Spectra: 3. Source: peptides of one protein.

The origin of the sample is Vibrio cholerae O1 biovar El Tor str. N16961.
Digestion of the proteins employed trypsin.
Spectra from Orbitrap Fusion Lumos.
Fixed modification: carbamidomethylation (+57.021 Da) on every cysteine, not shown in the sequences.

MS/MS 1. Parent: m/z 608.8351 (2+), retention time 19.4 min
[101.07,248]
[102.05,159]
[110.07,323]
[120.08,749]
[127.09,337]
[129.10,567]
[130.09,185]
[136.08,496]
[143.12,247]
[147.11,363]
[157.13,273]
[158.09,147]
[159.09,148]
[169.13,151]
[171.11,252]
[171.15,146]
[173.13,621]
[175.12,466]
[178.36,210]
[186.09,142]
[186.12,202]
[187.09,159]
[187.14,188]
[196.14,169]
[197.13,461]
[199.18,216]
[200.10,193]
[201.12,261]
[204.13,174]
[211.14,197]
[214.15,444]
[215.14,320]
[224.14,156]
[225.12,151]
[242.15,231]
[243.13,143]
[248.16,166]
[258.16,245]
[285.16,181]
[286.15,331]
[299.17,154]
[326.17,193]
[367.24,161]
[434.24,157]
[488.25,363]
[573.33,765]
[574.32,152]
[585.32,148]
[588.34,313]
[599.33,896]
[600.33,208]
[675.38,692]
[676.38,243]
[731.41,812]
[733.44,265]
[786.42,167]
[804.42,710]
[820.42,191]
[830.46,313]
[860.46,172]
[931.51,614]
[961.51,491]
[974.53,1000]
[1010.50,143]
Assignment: VWTSAVPIDTK (almost certain)
Fragment ions: {"y1-18": 129.10, "y1-17": 130.09, "y1": 147.11, "immonium W": 159.09, "y2": 248.16, "a2": 258.16, "b2": 286.15, "y5": 573.33, "parent-17^2+": 600.33, "y8": 830.46, "y9": 931.51}

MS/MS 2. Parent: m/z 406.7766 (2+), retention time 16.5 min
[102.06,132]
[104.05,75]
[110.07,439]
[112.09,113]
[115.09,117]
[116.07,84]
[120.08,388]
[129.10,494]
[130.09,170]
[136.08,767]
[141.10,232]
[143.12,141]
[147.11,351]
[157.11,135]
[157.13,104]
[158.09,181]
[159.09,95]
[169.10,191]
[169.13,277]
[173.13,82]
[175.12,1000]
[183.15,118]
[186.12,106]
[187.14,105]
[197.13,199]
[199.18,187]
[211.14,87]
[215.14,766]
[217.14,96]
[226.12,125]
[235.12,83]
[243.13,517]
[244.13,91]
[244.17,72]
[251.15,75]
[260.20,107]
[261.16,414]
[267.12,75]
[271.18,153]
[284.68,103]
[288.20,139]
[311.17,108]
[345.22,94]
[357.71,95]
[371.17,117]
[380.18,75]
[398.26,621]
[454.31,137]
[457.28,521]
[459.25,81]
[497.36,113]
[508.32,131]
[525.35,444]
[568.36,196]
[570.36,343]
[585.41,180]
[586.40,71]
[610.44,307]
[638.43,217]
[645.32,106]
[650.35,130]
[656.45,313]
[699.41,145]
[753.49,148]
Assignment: RALLALR (almost certain)
Fragment ions: {"immonium R-17": 112.09, "y1-18": 157.11, "y1-17": 158.09, "y1": 175.12, "y2-17": 271.18, "y2": 288.20, "parent-17^2+": 398.26, "b4": 454.31, "a5": 497.36, "b5-17": 508.32, "b5": 525.35, "y5": 585.41, "a6": 610.44, "b6": 638.43, "y6": 656.45}

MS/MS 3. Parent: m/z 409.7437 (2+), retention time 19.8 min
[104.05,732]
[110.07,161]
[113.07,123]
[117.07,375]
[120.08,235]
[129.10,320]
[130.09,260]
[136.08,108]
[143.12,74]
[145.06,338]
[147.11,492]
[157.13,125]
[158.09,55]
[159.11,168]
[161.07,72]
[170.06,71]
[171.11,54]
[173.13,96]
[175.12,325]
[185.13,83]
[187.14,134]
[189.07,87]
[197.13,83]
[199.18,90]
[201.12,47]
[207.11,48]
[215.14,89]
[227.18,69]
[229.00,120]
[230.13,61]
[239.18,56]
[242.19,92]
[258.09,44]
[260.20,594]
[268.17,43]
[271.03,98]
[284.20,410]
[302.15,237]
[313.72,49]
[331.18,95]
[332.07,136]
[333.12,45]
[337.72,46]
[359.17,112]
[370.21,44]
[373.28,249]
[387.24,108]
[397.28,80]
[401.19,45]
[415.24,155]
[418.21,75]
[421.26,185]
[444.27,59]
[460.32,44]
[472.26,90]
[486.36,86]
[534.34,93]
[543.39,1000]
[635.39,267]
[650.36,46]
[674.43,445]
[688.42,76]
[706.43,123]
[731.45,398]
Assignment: SGMGLILK (almost certain)
Fragment ions: {"immonium M": 104.05, "a2": 117.07, "y1-18": 129.10, "y1-17": 130.09, "internal GL-28": 143.12, "b2": 145.06, "y1": 147.11, "internal GM-28": 161.07, "internal GL": 171.11, "internal GM": 189.07, "internal LI-28": 199.18, "internal LI": 227.18, "y2-18": 242.19, "b3-18": 258.09, "y2": 260.20, "internal GLI": 284.20, "internal MGL": 302.15, "b4": 333.12, "y6^2+": 337.72, "internal GMGL": 359.17, "y3": 373.28, "internal GLIL": 397.28, "internal MGLI": 415.24, "y4": 486.36, "y5": 543.39, "y6": 674.43, "y7": 731.45}

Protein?
ParA family protein (VC_2061, Q9KQD9).

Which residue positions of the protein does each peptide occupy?
SGMGLILK (105-112), RALLALR (113-119), VWTSAVPIDTK (210-220).

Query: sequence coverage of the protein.
That is 26 of 258 residues, so 10%.